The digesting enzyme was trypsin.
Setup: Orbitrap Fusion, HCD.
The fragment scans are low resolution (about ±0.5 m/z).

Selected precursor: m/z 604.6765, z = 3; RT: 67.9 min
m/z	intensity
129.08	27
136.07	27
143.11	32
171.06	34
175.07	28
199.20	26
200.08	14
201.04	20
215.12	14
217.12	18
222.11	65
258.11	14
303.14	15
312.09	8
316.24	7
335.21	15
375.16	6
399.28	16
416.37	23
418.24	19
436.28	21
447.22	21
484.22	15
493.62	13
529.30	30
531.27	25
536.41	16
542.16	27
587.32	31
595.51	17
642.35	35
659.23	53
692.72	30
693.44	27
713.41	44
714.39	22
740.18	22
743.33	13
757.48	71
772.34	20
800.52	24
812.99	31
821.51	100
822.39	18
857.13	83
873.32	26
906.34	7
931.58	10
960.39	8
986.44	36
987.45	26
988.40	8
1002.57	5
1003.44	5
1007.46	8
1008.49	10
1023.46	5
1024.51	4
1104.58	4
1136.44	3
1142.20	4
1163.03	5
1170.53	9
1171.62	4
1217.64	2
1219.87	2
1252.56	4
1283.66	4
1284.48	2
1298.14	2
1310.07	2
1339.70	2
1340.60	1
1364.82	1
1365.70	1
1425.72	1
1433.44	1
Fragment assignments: no ion series assigned
Call: unknown
Precursor neutral mass: 1811.008 Da